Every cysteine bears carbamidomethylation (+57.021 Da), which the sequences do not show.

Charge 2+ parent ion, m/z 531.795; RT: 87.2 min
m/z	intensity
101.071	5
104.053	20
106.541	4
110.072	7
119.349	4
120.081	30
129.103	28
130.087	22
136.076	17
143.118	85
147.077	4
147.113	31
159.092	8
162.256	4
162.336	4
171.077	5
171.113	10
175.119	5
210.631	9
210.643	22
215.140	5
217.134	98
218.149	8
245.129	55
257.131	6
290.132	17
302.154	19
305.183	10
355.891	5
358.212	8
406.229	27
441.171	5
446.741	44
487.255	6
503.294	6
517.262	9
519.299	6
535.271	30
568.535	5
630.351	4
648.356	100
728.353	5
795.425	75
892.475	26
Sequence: GIPFLETSAK (prob. 0.60); alternatively GIPFIETSAK (prob. 0.35)
These differ only by I and L, which have the same mass.
Precursor neutral mass: 1061.575 Da
Fragment assignments (best match):
m/z 120.08: imm. F
m/z 129.10: y1-18
m/z 130.09: y1-17
m/z 143.12: a2
m/z 147.11: y1
m/z 171.11: b2
m/z 217.13: int PF-28
m/z 218.15: y2
m/z 245.13: int PF
m/z 305.18: y3
m/z 358.21: int IPF
m/z 406.23: y4
m/z 446.74: y8^2+
m/z 487.26: int PFLE
m/z 517.26: y5-18
m/z 535.27: y5
m/z 630.35: y6-18
m/z 648.36: y6
m/z 795.43: y7
m/z 892.48: y8

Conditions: Sample species: Homo sapiens. The sample: material: brain microvessels; extract: tryptic peptides (FASP). Protease: trypsin. Setup: Q Exactive HF, HCD.